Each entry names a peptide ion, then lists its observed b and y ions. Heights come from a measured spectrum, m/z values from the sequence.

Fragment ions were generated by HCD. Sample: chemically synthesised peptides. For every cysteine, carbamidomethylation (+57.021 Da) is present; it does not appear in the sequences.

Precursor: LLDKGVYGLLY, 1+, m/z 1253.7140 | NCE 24
1072.640 <1.00> b10
959.556 <0.60> b9
789.451 <0.27> b7
626.387 <0.25> b6
846.472 <0.12> b8
1027.546 <0.07> y9
912.519 <0.06> y8
784.424 <0.04> y7
527.319 <0.02> b5

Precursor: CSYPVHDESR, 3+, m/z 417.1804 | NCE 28
420.204 <1.00> y7++
322.143 <0.39> y5++
501.736 <0.36> y8++
643.279 <0.33> y5
506.221 <0.25> y4
839.401 <0.17> y7
545.252 <0.12> y9++
742.348 <0.10> y6
262.151 <0.10> y2
371.678 <0.09> y6++
248.070 <0.08> b2
391.194 <0.08> y3
175.119 <0.06> y1
411.133 <0.02> b3
508.186 <0.02> b4
607.254 <0.01> b5

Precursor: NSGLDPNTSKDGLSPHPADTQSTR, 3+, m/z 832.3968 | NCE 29
875.422 <1.00> y8
1004.988 <0.96> y19++
202.082 <0.37> b2
259.104 <0.31> b3
487.215 <0.24> b5
1062.501 <0.24> y20++
592.305 <0.21> y5
1109.533 <0.18> y10
555.270 <0.16> y10++
683.839 <0.15> y13++
899.440 <0.13> y17++
438.215 <0.13> y8++
810.884 <0.12> b16++
372.188 <0.11> b4
848.916 <0.10> y16++
1196.565 <0.08> y11
506.744 <0.08> y9++
741.353 <0.08> y14++
1366.671 <0.08> y13
778.369 <0.08> y7
956.461 <0.07> y18++
805.400 <0.07> y15++
707.332 <0.06> y6
1012.481 <0.06> y9
1147.554 <0.06> y22++
598.786 <0.06> y11++
1129.512 <0.05> b11
1386.650 <0.04> b14
1119.043 <0.04> y21++
175.119 <0.04> y1
742.355 <0.04> b15++
952.443 <0.03> b19++
1481.698 <0.03> y14
698.310 <0.03> b7
799.358 <0.02> b8
1299.618 <0.02> b13
859.411 <0.01> b17++

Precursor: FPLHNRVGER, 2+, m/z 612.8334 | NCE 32
175.119 <1.00> y1
1050.548 <0.47> b9
539.299 <0.41> y9++
245.128 <0.20> b2
434.231 <0.18> y7++
460.251 <0.10> y4
361.183 <0.09> y3
490.773 <0.07> y8++
921.505 <0.07> b8
495.271 <0.06> b4
461.256 <0.06> b8++
867.454 <0.05> y7
730.395 <0.05> y6
616.353 <0.04> y5
765.415 <0.04> b6

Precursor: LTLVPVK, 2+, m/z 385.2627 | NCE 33
343.234 <1.00> y3
147.113 <0.29> y1
656.434 <0.19> y6
215.139 <0.17> b2
442.302 <0.13> y4
555.386 <0.11> y5
246.181 <0.07> y2

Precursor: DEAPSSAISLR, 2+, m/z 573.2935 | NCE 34
245.077 <1.00> b2
830.473 <0.69> y8
415.740 <0.68> y8++
733.420 <0.33> y7
175.119 <0.31> y1
646.388 <0.23> y6
375.235 <0.12> y3
488.319 <0.11> y4
316.114 <0.11> b3
559.356 <0.11> y5
901.510 <0.10> y9
451.259 <0.08> y9++
288.203 <0.04> y2
413.167 <0.01> b4

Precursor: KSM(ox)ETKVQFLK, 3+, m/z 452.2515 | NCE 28
613.826 <1.00> y10++
147.113 <0.59> y1
634.392 <0.59> y5
535.324 <0.34> y4
432.271 <0.32> y7++
204.136 <0.23> y3++
593.260 <0.22> b5
604.821 <0.20> b10++
407.265 <0.20> y3
260.197 <0.17> y2
570.310 <0.16> y9++
762.487 <0.14> y6
548.279 <0.14> b9++
721.355 <0.13> b6
992.578 <0.11> y8
492.212 <0.09> b4
410.715 <0.09> b7++
317.700 <0.06> y5++
863.535 <0.06> y7
820.423 <0.05> b7
474.745 <0.05> b8++
381.747 <0.04> y6++
216.134 <0.03> b2

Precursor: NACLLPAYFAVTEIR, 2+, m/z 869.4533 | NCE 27
1166.620 <1.00> y10
459.202 <0.23> b4
346.118 <0.19> b3
1279.704 <0.14> y11
572.286 <0.14> b5
1392.789 <0.05> y12
835.467 <0.04> y7
583.814 <0.03> y10++
186.087 <0.03> b2
998.531 <0.03> y8
518.293 <0.02> y4
688.399 <0.02> y6
1069.568 <0.02> y9
288.203 <0.02> y2
640.356 <0.02> y11++
617.362 <0.01> y5
175.119 <0.01> y1
1552.819 <0.01> y13
417.246 <0.01> y3
1220.613 <0.01> b11
669.339 <0.01> b6
903.439 <0.01> b8
740.376 <0.01> b7
776.913 <0.01> y13++
1050.508 <0.01> b9

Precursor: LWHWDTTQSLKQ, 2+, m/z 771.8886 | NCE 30
622.307 <1.00> y10++
437.230 <0.89> b3
275.171 <0.63> y2
1106.548 <0.43> y9
623.309 <0.29> b4
147.076 <0.28> y1
920.468 <0.25> y8
1243.607 <0.18> y10
1155.522 <0.14> b9
738.336 <0.13> b5
715.347 <0.13> y11++
475.287 <0.12> y4
1268.606 <0.12> b10
805.441 <0.11> y7
300.171 <0.10> b2
1068.490 <0.09> b8
839.383 <0.09> b6
388.255 <0.08> y3
704.394 <0.05> y6
578.265 <0.05> b9++
940.431 <0.05> b7
603.346 <0.05> y5
698.854 <0.03> b11++
534.749 <0.02> b8++
1396.701 <0.02> b11
470.719 <0.01> b7++
553.777 <0.01> y9++
634.807 <0.01> b10++

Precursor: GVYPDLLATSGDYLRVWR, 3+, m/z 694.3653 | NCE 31
881.468 <1.00> y15++
662.344 <0.52> y11++
718.886 <0.38> y12++
775.428 <0.33> y13++
832.941 <0.28> y14++
626.825 <0.20> y10++
962.999 <0.14> y16++
446.761 <0.11> y6++
175.119 <0.06> y1
576.301 <0.06> y9++
157.097 <0.05> b2
320.160 <0.05> b3
892.515 <0.05> y6
532.785 <0.03> y8++
361.198 <0.01> y2
645.324 <0.01> b6
460.267 <0.01> y3
953.989 <0.01> b17++
758.408 <0.01> b7
616.368 <0.01> y4
860.949 <0.01> b16++
1151.596 <0.01> y9
417.213 <0.01> b4
1252.643 <0.01> y10
504.275 <0.01> y7++

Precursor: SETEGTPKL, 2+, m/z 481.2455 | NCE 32
357.250 <1.00> y3
745.409 <0.84> y7
217.082 <0.71> b2
515.319 <0.30> y5
644.361 <0.25> y6
260.197 <0.14> y2
318.130 <0.10> b3
132.102 <0.10> y1
458.297 <0.07> y4
874.452 <0.03> y8
415.698 <0.03> b8++
373.208 <0.02> y7++
830.389 <0.02> b8

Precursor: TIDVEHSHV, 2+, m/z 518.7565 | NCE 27
822.374 <1.00> y7
215.139 <0.21> b2
411.691 <0.19> y7++
608.279 <0.14> y5
330.166 <0.13> b3
707.347 <0.12> y6
479.236 <0.11> y4
468.233 <0.10> y8++
460.217 <0.08> b8++
255.145 <0.05> y2
935.458 <0.05> y8
118.086 <0.04> y1

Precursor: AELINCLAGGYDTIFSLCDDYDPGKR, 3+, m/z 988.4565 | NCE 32
457.288 <1.00> y4
314.171 <0.28> b3
1325.579 <0.17> y11
1325.599 <0.17> y23++
1472.647 <0.17> y12
1125.463 <0.16> y9
175.119 <0.12> y1
1039.960 <0.09> y18++
1075.478 <0.08> y19++
965.432 <0.07> y8
850.405 <0.07> y7
735.378 <0.07> y6
1238.547 <0.07> y10
541.298 <0.05> b5
572.315 <0.05> y5
701.329 <0.05> b6
563.235 <0.05> y9++
736.827 <0.04> y12++
1132.020 <0.04> y20++
201.087 <0.04> b2
427.255 <0.04> b4
663.293 <0.03> y11++
814.413 <0.03> b7
1011.449 <0.03> y17++
843.893 <0.03> y14++
1212.036 <0.02> y21++
885.450 <0.02> b8
1585.732 <0.02> y13
901.407 <0.02> y15++
360.235 <0.02> y3
942.471 <0.02> b9
368.193 <0.02> y6++
303.214 <0.01> y2